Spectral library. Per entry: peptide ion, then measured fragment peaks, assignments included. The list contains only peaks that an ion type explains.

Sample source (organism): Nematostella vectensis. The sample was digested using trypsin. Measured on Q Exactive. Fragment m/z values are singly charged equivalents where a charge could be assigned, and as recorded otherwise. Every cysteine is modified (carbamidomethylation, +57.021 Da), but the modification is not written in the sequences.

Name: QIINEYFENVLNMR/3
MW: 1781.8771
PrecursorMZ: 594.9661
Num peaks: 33
136.0757 579 Imm-Y
175.1192 206 y1
186.1241 57 int. NV-CO
200.1396 98 int. IN-CO
214.1185 55 int. NV
214.1549 77 a2
216.0980 137 int. NE-CO
226.0825 123 int. NE-H2O
228.1342 373 int. IN
242.1503 114 b2
244.0922 163 int. NE
277.1170 128 int. FE
289.1330 65 y2-NH3
306.1563 61 y2
341.2189 64 int. IIN
355.2343 57 b3
357.1769 90 int. INE
403.1751 66 y3-NH3
407.1555 104 int. NEY
420.2018 376 y3
533.2866 999 y4
580.3083 155 b5-H2O
581.2955 272 b5-NH3
598.3196 178 b5
632.3571 232 y5
729.3727 82 y6-NH3
743.3676 190 b6-H2O
746.3985 539 y6
761.3831 172 b6
858.4160 196 y7-NH3
875.4431 284 y7
1005.4878 101 y8-NH3
1022.5015 94 y8
Probability: 99%

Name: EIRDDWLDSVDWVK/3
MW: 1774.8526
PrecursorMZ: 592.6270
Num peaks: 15
129.1023 314 y1-H2O
130.0863 120 y1-NH3
147.1125 254 y1
159.0917 700 Imm-W
215.1391 320 a2
246.1809 122 y2
417.1626 75 int. DSVD
432.2595 63 y3
547.2860 251 y4
611.2793 304 b5-H2O
629.2895 363 b5
733.3849 294 y6
797.3560 235 b6-H2O
815.3662 999 b6
848.4178 744 y7
Probability: 99%

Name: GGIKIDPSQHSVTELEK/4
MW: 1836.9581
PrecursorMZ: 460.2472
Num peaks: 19
129.1024 999 y1-H2O
130.0865 285 y1-NH3
147.1127 361 y1
258.1451 212 y2-H2O
276.1555 152 y2
357.2133 219 int. KID
389.2396 194 y3
469.3140 144 b5
584.3466 335 b6
618.8170 83 y11-H2O++
619.3289 286 y5
676.3323 70 y12-H2O++
718.3987 76 y6
805.4308 286 y7
942.4875 259 y8
1052.5310 269 y9-H2O
1139.5718 98 y10-H2O
1157.5829 192 y10
1254.6320 560 y11
Probability: 99%

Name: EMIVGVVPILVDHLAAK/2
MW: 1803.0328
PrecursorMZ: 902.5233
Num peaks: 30
129.1024 106 y1-H2O
147.1126 42 y1
200.1395 65 y2-H2O
201.1232 32 y2-NH3
211.1436 49 int. PI
233.0951 114 a2
256.1659 94 int. VGV
261.0902 390 b2
355.2323 40 int. VGVV
356.1637 117 b3-H2O
369.2496 43 int. IVGV
374.1739 245 b3
455.2323 44 b4-H2O
473.2427 53 b4
502.2693 42 a5
512.2531 96 b5-H2O
530.2637 160 b5
601.3392 72 a6
611.3215 39 b6-H2O
629.3328 205 b6
654.3559 88 y6
728.3992 42 b7
753.4249 34 y7
866.5067 45 y8
1058.6368 45 y10-H2O
1076.6462 999 y10
1175.7184 337 y11
1274.7887 70 y12
1331.8051 327 y13
1430.8741 125 y14
Probability: 99%

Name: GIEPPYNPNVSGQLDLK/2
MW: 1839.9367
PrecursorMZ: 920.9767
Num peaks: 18
129.1024 42 y1-H2O
130.0863 14 y1-NH3
136.0759 22 Imm-Y
143.1178 74 a2
147.1129 41 y1
171.1129 49 b2
242.1866 12 y2-H2O
260.1967 60 y2
358.1762 18 int. PPY
375.1658 37 int. PYN
375.2258 13 y3
472.2188 46 int. PPYN
760.4196 37 y7
1070.5834 178 y10
1184.6301 27 y11
1347.6876 19 y12
1444.7467 81 y13
1541.7932 999 y14
Probability: 99%

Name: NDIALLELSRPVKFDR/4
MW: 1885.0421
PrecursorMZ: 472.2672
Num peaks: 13
175.1190 239 y1
202.0821 41 a2
230.0776 125 b2
300.1555 82 int. DIA
343.1609 100 b3
1004.5637 144 y8
1117.6479 470 y9
1228.6732 189 y10-H2O
1246.6897 999 y10
1342.7554 64 y11-NH3
1359.7710 957 y11
1472.8524 257 y12
1543.8937 254 y13
Probability: 99%